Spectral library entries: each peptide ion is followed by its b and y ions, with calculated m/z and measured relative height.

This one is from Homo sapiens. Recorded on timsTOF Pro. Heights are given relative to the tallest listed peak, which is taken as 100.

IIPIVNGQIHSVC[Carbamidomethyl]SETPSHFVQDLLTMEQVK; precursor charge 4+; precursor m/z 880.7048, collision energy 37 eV
503.282; 44 (y(4))
543.327; 73 (b(10)^2)
634.323; 41 (y(5))
650.424; 75 (b(6))
735.371; 60 (y(6))
848.455; 16 (y(7))
886.456; 48 (y(15)^2)
936.980; 100 (y(16)^2)
1076.566; 51 (y(9))
1125.032; 56 (y(19)^2)
1174.567; 30 (y(20)^2)
1204.624; 59 (y(10))
1218.083; 66 (y(21)^2)

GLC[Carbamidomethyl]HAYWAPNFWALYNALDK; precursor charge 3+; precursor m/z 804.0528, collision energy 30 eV
375.224; 38 (y(3))
454.248; 29 (y(8)^2)
480.213; 45 (b(8)^2)
528.740; 100 (b(9)^2)
547.287; 49 (y(9)^2)
560.304; 29 (y(5))
585.761; 30 (b(10)^2)
620.822; 50 (y(10)^2)
659.295; 62 (b(11)^2)
702.303; 36 (b(6))
723.367; 22 (y(6))
726.370; 88 (y(12)^2)
752.335; 31 (b(12)^2)
761.888; 34 (y(13)^2)
787.854; 39 (b(13)^2)
836.451; 27 (y(7))
844.396; 21 (b(14)^2)
888.382; 13 (b(7))
907.488; 34 (y(8))
959.419; 46 (b(8))
982.949; 29 (b(16)^2)
1018.467; 20 (b(17)^2)
1040.507; 9 (y(17)^2)
1056.472; 35 (b(9))
1093.568; 29 (y(9))
1170.515; 11 (b(10))
1317.583; 35 (b(11))

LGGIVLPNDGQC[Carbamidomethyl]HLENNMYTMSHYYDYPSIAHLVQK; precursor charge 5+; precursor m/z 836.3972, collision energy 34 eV
147.113; 3 (y(1))
228.134; 38 (b(3))
275.171; 34 (y(2))
341.218; 73 (b(4))
374.240; 49 (y(3))
404.756; 35 (y(7)^2)
440.287; 45 (b(5))
487.324; 18 (y(4))
496.798; 44 (y(9)^2)
553.371; 100 (b(6))
578.330; 38 (y(10)^2)
624.383; 31 (y(5))
695.420; 29 (y(6))
717.375; 36 (y(12)^2)
737.877; 20 (b(14)^2)
798.906; 26 (y(13)^2)
808.504; 16 (y(7))
867.436; 19 (y(14)^2)
879.493; 20 (b(9))
895.536; 5 (y(8))
910.952; 21 (y(15)^2)
916.441; 32 (b(17)^2)
976.472; 26 (y(16)^2)
992.589; 23 (y(9))
1026.996; 8 (y(17)^2)
1064.573; 22 (b(11))
1108.528; 17 (y(18)^2)
1155.652; 14 (y(10))
1174.048; 13 (y(19)^2)
1270.679; 10 (y(11))

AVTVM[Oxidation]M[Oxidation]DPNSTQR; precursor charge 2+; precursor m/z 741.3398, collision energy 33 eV
272.160; 65 (b(3))
303.178; 50 (y(2))
371.229; 79 (b(4))
404.225; 98 (y(3))
491.257; 89 (y(4))
518.264; 50 (b(5))
605.300; 57 (y(5))
702.353; 55 (y(6))
780.327; 70 (b(7))
817.380; 88 (y(7))
964.415; 100 (y(8))
991.422; 47 (b(9))
1078.454; 30 (b(10))
1111.451; 68 (y(9))
1210.519; 50 (y(10))
1311.567; 50 (y(11))

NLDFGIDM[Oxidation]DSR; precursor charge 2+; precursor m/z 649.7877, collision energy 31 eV
228.134; 82 (b(2))
262.151; 50 (y(2))
343.161; 29 (b(3))
490.230; 38 (b(4))
524.213; 32 (y(4))
547.251; 52 (b(5))
639.240; 51 (y(5))
660.335; 25 (b(6))
752.324; 34 (y(6))
809.346; 100 (y(7))
956.414; 21 (y(8))
1071.441; 30 (y(9))

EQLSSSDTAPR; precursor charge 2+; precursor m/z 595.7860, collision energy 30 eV
343.209; 91 (y(3))
371.193; 100 (b(3))
632.289; 86 (b(6))
646.315; 56 (y(6))
733.348; 58 (y(7))
820.380; 73 (y(8))
933.464; 99 (y(9))

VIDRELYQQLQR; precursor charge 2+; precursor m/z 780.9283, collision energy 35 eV
416.262; 100 (y(3))
484.288; 82 (b(4))
544.320; 51 (y(4))
613.330; 70 (b(5))
726.414; 17 (b(6))
835.442; 43 (y(6))
889.478; 48 (b(7))
948.526; 41 (y(7))
1077.569; 60 (y(8))
1258.679; 24 (b(10))